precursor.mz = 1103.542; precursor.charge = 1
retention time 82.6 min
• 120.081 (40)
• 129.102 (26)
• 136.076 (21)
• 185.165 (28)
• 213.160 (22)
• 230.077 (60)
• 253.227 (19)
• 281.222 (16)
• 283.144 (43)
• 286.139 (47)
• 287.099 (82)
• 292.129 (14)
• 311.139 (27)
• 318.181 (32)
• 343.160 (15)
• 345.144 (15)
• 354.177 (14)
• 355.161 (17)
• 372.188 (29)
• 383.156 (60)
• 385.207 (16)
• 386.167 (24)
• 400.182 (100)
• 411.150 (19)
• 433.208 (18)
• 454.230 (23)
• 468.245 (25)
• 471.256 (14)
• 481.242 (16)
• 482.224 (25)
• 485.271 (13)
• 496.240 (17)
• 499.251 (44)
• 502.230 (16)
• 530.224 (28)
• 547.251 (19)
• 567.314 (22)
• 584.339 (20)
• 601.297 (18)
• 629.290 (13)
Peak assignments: 345.144 is y2 +YY, 213.160 is b2 +VI, 499.251 is b5 +NDG, 481.242 is b5-18, 482.224 is b5-17, 185.165 is a2, 471.256 is a5, 120.081 is immonium F, 136.076 is immonium Y
Sequence: VINDGLFYY
Estimated confidence: good, 90%
Mods: none
Molecular formula: C54H74N10O15
Calculated mass: 1102.5335 Da
Bonds covered: 3 of 8
Source protein: La-related protein 1 (LARP1, Q6PKG0)
Residues: 678-686
Species: Homo sapiens
Stretches of unproven order: V1-I2, N3-G5, L6-F7

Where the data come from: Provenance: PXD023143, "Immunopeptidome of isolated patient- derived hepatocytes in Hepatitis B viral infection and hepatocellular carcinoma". Organism(s): Homo sapiens. Sample details: extract: HLA-I bound peptides (immunoprecipitation). No enzymatic digestion preceded the measurement of these peptides. MS instrument: Orbitrap Fusion Lumos | fragmentation: HCD.